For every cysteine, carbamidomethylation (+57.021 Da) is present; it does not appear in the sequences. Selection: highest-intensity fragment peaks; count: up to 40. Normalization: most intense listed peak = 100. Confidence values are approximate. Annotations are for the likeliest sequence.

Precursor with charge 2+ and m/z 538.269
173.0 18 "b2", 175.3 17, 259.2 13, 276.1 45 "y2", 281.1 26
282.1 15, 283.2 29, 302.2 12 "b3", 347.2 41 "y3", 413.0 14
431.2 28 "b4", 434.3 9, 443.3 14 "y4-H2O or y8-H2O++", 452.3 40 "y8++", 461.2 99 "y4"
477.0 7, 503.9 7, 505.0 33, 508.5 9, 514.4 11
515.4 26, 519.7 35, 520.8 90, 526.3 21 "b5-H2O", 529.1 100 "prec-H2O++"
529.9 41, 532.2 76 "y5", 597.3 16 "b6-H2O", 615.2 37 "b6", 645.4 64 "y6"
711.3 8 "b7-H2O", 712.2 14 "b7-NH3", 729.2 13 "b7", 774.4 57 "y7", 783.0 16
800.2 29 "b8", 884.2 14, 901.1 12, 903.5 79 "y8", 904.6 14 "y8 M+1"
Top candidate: TAEELANATR
Probability correct: 0.99
Modifications: none | Intensity explained: 66% | Protein: Os02g0439700 protein (Os02g0439700, Q0E1I1) | Location: 89-98 | Order not fixed by the main ion series: T1-A2, T9-R10

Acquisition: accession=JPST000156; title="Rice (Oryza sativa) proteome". The biological source of the sample is Oryza sativa. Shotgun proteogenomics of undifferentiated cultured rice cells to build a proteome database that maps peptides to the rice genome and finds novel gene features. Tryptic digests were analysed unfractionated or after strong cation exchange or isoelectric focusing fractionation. The sample: material: undifferentiated cultured cells; extract: tryptic digest; fraction: IEF fraction 1. The digestion used trypsin. Analysis was carried out on LTQ Orbitrap. Fragment tolerance: 0.5 m/z.